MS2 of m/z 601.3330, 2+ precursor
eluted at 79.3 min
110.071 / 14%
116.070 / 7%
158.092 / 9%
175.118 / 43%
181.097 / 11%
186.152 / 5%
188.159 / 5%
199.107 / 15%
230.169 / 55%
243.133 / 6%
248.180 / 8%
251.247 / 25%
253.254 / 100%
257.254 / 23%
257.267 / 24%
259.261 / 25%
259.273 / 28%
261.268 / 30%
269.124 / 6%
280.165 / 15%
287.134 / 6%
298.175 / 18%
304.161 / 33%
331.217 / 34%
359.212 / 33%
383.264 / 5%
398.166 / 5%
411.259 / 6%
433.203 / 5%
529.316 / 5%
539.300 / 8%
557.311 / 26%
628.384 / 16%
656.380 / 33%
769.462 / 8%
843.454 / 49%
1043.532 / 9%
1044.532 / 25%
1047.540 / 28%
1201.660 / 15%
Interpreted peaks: 158.092: y1-NH3 | 175.118: y1 | 230.169: cleaved tag | 280.165: internal PTV-H2O | 287.134: y2-NH3 | 298.175: internal PTV | 304.161: y2 | 331.217: a1 | 359.212: b1 | 411.259: internal PTVI | 433.203: y3 | 529.316: a3 | 539.300: b3-H2O | 557.311: b3 | 628.384: a4 | 656.380: b4 | 769.462: b5 | 843.454: y7 | 1201.660: precursor
Candidate peptides:
1. [TMT6plex]-EPTVIEER (99%)
Matched intensity: 51% | Cleavages seen: 6 of 7 | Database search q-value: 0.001 | Protein's organism: Mytilus galloprovincialis | Observed mass: 1200.651 Da | Order taken from the database: P2-T3

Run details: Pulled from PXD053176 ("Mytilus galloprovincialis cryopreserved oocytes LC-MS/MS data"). Derived from Mytilus galloprovincialis. The sample: material: oocytes; multiplexed conditions: seawater control, DMSO 1.5 M, ethylene glycol 1.5 M, each cryoprotectant with flash freezing or monitored slow freezing; fraction: 1. Protein digestion was performed with trypsin. Note that the instrument was LTQ Orbitrap Elite.